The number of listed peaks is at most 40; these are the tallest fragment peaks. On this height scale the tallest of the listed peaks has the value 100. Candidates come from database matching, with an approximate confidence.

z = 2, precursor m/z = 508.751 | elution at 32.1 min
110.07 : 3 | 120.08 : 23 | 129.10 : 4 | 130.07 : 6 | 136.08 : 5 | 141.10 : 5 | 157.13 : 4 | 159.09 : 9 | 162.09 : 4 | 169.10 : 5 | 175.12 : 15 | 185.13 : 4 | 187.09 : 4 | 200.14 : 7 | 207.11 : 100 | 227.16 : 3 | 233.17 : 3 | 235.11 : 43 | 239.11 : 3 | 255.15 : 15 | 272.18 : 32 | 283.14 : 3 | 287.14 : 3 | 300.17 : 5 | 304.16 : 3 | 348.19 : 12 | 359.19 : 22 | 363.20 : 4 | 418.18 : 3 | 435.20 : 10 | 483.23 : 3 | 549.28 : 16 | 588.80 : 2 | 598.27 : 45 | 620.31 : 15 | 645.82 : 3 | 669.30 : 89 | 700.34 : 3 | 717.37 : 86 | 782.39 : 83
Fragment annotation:
m/z 120.08: immonium F
m/z 136.08: immonium Y
m/z 157.13: internal LA-CO
m/z 175.12: y1
m/z 185.13: internal LA
m/z 207.11: a2
m/z 235.11: b2
m/z 287.14: y2-NH3
m/z 304.16: y2
m/z 348.19: b3
m/z 418.18: y3-NH3
m/z 435.20: y3
m/z 598.27: y4
m/z 669.30: y5
m/z 782.39: y6
Match: SFLAYMER, 99%
Modifications: none | Molecular formula: C46H69N11O13S | Calculated mass: 1015.4797 Da | Cleavages seen: 6 of 7 | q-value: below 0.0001 | Measured neutral mass: 1015.487 Da
Likely interfering peptide: WLPAWSTR, 2+, precursor 508.77. Ions: b2 300.17, y3 363.20, y4 549.28, y5 620.31, y6 717.37

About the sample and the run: Sample origin: Akkermansia muciniphila ATCC BAA-835. The sample: strain: MucT (ATCC BAA-835); material: cells; medium: basal medium; treatment: vehicle control; time: 12 h. The proteins underwent trypsin digestion. Spectra from Orbitrap Exploris 480, fragmentation method HCD.